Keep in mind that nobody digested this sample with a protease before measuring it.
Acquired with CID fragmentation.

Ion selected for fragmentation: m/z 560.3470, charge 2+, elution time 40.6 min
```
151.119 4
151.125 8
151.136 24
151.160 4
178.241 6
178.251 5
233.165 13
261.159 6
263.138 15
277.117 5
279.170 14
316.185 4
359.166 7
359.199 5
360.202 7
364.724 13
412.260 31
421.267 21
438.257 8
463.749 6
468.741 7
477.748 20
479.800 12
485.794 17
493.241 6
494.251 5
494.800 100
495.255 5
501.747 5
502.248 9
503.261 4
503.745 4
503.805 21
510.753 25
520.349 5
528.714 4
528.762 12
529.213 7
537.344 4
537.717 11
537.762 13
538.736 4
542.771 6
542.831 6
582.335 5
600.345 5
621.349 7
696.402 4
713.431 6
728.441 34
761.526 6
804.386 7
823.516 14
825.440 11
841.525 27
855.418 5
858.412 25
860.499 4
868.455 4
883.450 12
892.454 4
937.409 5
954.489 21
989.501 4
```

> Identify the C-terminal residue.
That is leucine or isoleucine (L/I).

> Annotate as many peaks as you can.
y_2-H2O at 261.159, y_2 at 279.170, b_3 at 359.166, b_6(2+) at 364.724, b_7-H2O(2+) at 412.260, b_7(2+) at 421.267, b_8-H2O(2+) at 485.794, b_8(2+) at 494.800, y_4 at 520.349, b_5-H2O at 582.335, b_5 at 600.345, b_6 at 728.441, y_6 at 761.526, b_7-H2O at 823.516, b_7 at 841.525

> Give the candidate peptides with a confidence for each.
SRDKLKLFL
Reliability: near certain, 98%